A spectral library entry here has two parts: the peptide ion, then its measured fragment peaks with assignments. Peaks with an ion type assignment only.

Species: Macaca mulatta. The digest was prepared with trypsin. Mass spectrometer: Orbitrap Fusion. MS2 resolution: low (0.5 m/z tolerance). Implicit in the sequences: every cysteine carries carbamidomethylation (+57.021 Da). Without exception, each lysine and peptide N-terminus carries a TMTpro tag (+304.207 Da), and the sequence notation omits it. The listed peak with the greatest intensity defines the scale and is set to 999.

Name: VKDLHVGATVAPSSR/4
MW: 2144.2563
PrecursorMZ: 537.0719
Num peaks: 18
446.3 158 y_4
447.2 40 y_4 iso1
476.4 999 b_3 2+
517.3 254 y_5
518.3 67 y_5 iso1
567.4 209 b_11 3+
588.9 154 y_12-H2O 2+
597.9 403 y_12 2+
601.4 307 b_5 2+
616.4 135 y_6
617.3 42 y_6 iso1
717.5 144 y_7
718.5 54 y_7 iso1
788.5 53 y_8
845.5 237 y_9
846.5 115 y_9 iso1
944.6 75 y_10
945.6 43 y_10 iso1
Certainty: near certain

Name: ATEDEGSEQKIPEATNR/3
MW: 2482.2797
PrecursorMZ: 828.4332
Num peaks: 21
461.3 232 y_4
606.3 127 b_3
670.3 82 y_6-NH3
680.9 121 y_9 2+
687.4 999 y_6
688.4 281 y_6 iso1
721.4 625 b_4
722.4 148 b_4 iso1
800.5 165 y_7
817.5 141 y_12 2+
822.8 71 prec-H2O 3+
842.5 286 b_10 2+
850.4 127 b_5
873.0 111 y_13-H2O 2+
882.1 476 y_13 2+
899.1 822 b_11 2+
940.0 76 y_14 2+
1012.1 266 b_13 2+
1054.6 82 y_16 2+
1123.6 162 b_8
1155.2 227 b_16 2+
Certainty: near certain